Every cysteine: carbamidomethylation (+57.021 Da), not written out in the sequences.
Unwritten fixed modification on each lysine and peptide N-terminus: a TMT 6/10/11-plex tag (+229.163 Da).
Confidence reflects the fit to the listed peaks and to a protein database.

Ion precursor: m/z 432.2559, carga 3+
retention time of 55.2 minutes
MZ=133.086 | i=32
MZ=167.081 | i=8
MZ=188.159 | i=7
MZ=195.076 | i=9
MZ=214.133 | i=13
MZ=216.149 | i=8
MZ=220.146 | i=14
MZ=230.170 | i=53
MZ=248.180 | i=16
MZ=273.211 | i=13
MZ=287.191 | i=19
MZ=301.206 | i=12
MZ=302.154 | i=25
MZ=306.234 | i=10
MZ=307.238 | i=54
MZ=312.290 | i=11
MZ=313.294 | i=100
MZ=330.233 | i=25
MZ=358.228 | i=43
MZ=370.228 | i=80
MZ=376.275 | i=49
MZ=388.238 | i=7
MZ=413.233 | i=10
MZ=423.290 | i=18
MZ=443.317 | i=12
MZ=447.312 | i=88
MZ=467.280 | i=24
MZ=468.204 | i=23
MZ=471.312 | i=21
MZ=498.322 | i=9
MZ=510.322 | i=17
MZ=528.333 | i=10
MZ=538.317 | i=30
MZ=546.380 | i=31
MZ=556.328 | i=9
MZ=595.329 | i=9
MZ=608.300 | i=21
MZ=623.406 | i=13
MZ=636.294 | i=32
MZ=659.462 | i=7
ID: AS(+79.97)PALVAK
Match confidence: 99%
Modifications: phosphorylation on S2 | Elemental formula: C50[13C]8H102N11[15N]2O17P | Calculated mass: 1293.7463 Da | Backbone bonds with an ion: 6 of 7 | Residues the ladder does not order: P3-A4
Matched peaks: y2 (447.312), b2-H3PO4 (370.228), cleaved tag (230.170), y1 (376.275), b4 (636.294), y3 (546.380), b4-H3PO4 (538.317), y4++ (330.233), b3-H3PO4 (467.280), b2 (468.204), a4 (608.300), a1 (273.211), b1 (301.206), y4 (659.462)

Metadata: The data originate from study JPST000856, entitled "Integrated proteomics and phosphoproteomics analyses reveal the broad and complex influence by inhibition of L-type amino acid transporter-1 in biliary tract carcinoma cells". Sample from Homo sapiens. Sample details: strain: KKU-100; material: biliary tract cancer cells; extract: IMAC phosphopeptide enrichment. The enzyme used for digestion was trypsin. The experiment used Q Exactive as its mass spectrometer.